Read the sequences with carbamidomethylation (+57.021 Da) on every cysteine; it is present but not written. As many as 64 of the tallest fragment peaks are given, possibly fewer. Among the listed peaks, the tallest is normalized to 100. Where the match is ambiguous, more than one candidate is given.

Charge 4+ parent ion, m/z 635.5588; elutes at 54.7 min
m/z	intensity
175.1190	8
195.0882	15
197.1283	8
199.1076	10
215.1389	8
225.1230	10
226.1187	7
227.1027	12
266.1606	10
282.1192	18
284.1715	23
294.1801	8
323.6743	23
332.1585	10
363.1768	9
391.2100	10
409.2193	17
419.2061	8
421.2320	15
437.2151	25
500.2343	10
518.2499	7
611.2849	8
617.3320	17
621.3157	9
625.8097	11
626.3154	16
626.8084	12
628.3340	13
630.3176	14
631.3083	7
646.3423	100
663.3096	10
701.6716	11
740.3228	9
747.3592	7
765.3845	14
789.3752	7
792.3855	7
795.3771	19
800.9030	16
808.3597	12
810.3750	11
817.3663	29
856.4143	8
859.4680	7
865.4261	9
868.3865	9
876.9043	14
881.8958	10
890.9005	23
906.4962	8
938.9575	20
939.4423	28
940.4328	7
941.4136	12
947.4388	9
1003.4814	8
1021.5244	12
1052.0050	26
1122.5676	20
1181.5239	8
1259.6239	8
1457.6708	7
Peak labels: 284.17 is y2 +HK, 421.23 is y3 +H, 646.34 is y5 +PQ, 323.67 is y5(2+), 906.50 is y7 +FI, 1021.52 is y8 +D, 1122.57 is y9 +T, 1259.62 is y10 +H, 630.32 is y10(2+), 765.38 is y13(2+) +GNV, 800.90 is y14(2+) +A, 865.43 is y15(2+) +E, 938.96 is y16(2+) +F, 1003.48 is y17(2+) +E, 1052.01 is y18(2+) +P, 701.67 is y18(3+), 747.36 is y19(3+) +H, 795.38 is y21(3+) +SG, 437.22 is b4, 663.31 is b6 +PE, 332.16 is b6(2+), 810.38 is b7 +F, 1181.52 is b11, 817.37 is b15(2+), 890.90 is b16(2+) +F, 947.44 is b17(2+) +I, 266.16 is y2-H2O, 621.32 is y10-H2O(2+), 792.39 is y14-NH3(2+), 856.41 is y15-H2O(2+), 225.12 is b2-H2O, 419.21 is b4-H2O, 808.36 is b15-H2O(2+), 881.90 is b16-H2O(2+), 215.14 is a2, 409.22 is a4, 195.09 is int(GH), 199.11 is int(PE-CO), 226.12 is int(PQ), 227.10 is int(PE), 282.12 is int(SGH), 363.18 is int(PQH), 500.23 is int(PQHH)
Best candidate: (+42.01)-LSGHPEFEAGNVHTDFIPQHHK, 80%
Observed mass: 2538.206 Da

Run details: The sample originates from Mus musculus. Enzymatic digestion was performed using trypsin. The peptide ions were fragmented by HCD.